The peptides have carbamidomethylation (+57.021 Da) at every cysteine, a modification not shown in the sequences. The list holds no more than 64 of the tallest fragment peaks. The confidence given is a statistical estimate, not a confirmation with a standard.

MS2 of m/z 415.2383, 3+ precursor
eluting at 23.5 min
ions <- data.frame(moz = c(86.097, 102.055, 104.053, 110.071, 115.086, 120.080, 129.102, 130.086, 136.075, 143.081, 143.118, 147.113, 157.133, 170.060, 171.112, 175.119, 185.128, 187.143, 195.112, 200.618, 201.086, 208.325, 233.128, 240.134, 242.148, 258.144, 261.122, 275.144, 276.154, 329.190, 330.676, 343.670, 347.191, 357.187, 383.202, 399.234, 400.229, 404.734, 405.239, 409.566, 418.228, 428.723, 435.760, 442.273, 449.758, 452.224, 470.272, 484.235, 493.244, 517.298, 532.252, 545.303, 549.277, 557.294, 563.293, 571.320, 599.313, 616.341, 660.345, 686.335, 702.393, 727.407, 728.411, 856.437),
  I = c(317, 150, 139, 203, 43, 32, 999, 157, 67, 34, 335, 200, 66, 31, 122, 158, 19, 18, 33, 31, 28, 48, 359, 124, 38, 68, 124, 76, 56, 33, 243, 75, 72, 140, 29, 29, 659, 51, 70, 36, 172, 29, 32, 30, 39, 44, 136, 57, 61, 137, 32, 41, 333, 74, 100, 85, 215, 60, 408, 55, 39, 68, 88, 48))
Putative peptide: RAELEKVAAEK
Confidence in the match: firm
Modified residues: none
Formula: C53H94N16O18
Intensity explained: 40%
Fragment matches: 86.10: Imm-L/I | 102.06: Imm-E | 129.10: y1-18 | 130.09: y1-17 | 147.11: y1 | 242.15: internal VAA | 258.14: y2-18 | 276.15: y2 | 329.19: a3 | 347.19: y3 | 357.19: b3 | 404.73: b7-18^2 | 409.57: precursor-17^3 | 418.23: y4 | 442.27: a4 | 470.27: b4 | 517.30: y5 | 571.32: a5 | 599.31: b5 | 727.41: b6

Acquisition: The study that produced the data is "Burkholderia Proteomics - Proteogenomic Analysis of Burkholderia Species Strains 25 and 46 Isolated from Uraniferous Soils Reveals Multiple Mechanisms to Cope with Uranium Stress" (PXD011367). The sample was obtained from Burkholderia sp. H5.7(2011). Conditions of this sample: strain: SRS-46; genome: SAMN08567954; material: cells; treatment: uranyl nitrate; dose: 1000 µM uranium; time: 1 day; medium: 4 M medium with 0.04% yeast extract. For digestion, trypsin was used. Note that the instrument was Q Exactive.